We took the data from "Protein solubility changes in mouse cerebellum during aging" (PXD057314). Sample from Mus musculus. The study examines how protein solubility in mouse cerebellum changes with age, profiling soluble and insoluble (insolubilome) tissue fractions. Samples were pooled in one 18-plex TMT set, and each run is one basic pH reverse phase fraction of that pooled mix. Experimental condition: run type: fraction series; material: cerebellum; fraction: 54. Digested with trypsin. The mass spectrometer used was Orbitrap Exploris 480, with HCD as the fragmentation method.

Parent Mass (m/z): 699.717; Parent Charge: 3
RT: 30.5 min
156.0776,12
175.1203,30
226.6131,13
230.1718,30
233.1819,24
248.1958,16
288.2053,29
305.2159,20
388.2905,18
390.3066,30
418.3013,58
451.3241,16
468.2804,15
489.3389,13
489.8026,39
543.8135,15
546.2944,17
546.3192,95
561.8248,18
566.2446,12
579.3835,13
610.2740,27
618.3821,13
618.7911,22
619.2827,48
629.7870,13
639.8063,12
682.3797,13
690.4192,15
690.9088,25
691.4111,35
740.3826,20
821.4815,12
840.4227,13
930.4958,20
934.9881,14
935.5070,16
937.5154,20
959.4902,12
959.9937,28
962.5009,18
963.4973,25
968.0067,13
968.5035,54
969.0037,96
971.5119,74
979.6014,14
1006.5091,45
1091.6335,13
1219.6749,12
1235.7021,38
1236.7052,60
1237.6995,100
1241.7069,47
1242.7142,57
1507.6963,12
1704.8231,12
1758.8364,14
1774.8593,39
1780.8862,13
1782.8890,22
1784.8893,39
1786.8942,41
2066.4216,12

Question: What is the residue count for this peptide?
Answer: Peptide length = 13 residues.

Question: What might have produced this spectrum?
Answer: [TMTpro]-LAEGESDNRNQQK[TMTpro] 0.99

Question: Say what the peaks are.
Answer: 305.2159 [cleaved tag] | 390.3066 [a1+] | 418.3013 [b1+] | 451.3241 [y1+] | 489.3389 [b2+] | 546.3192 [y6++] | 579.3835 [y2+] | 618.3821 [b3+] | 690.4192 [y3-NH3+] | 740.3826 [y10++] | 821.4815 [y4+] | 840.4227 [y12++] | 1006.5091 [b7+] | 1091.6335 [y6+]

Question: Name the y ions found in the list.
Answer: y1, y2, y4, y6, y10 and y12.

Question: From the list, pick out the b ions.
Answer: b1, b2, b3 and b7.

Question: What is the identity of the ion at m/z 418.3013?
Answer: The ion b1+ gives the peak at m/z 418.3013; it corresponds to the first residue (L), charge 1+.